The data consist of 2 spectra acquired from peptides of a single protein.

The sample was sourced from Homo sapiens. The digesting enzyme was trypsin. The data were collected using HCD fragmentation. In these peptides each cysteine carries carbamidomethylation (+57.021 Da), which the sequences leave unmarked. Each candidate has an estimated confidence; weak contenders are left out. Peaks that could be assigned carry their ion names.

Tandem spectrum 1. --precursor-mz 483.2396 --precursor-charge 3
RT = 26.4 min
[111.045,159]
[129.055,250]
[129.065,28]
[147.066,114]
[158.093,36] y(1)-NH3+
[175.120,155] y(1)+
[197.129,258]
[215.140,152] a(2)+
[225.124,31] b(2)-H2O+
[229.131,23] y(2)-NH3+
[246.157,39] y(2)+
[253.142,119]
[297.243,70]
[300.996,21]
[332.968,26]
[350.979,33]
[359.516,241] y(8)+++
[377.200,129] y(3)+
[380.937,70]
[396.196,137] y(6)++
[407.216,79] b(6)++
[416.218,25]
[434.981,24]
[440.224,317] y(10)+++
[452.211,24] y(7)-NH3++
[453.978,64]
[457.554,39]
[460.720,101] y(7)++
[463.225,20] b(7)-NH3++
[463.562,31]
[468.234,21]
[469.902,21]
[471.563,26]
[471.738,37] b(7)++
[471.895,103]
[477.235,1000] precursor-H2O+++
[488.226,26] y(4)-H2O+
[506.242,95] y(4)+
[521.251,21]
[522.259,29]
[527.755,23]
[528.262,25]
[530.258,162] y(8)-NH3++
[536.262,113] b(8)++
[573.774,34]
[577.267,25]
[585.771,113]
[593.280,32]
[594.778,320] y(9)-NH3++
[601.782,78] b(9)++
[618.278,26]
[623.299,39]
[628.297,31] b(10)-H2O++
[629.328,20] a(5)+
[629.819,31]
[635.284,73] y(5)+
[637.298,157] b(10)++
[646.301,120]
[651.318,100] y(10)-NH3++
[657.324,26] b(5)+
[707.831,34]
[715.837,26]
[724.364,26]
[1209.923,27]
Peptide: EIEREREEMAR
Confidence: 99%

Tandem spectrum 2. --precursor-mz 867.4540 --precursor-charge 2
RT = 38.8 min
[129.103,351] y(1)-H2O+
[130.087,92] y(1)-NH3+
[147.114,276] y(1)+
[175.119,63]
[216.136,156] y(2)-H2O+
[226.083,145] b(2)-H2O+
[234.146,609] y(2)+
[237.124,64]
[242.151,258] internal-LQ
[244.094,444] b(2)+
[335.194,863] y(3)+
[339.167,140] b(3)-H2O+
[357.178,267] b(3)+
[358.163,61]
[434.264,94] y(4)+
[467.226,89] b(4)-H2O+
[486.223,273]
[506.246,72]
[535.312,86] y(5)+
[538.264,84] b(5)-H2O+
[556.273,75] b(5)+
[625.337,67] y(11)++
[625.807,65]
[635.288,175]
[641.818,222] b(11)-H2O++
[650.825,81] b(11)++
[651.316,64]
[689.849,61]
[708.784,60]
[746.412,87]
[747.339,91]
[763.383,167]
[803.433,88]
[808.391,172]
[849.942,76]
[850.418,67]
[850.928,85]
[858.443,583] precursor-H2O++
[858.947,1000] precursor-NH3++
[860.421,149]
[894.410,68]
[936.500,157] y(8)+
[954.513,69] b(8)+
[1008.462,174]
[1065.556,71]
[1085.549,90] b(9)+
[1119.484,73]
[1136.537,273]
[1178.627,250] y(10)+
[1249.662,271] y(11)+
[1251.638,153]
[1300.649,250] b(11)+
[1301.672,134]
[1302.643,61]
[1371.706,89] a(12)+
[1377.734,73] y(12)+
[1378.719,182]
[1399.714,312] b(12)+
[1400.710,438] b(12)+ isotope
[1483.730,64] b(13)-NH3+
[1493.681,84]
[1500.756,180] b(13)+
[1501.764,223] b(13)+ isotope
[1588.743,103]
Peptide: ENLQALERMNTVTSK
Confidence: 99%

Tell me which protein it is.
V-type proton ATPase subunit C 2 (ATP6V1C2, Q8NEY4).

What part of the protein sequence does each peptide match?
ENLQALERMNTVTSK (14-28), EIEREREEMAR (256-266).

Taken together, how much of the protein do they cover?
That is 26 of 427 residues, so 6%.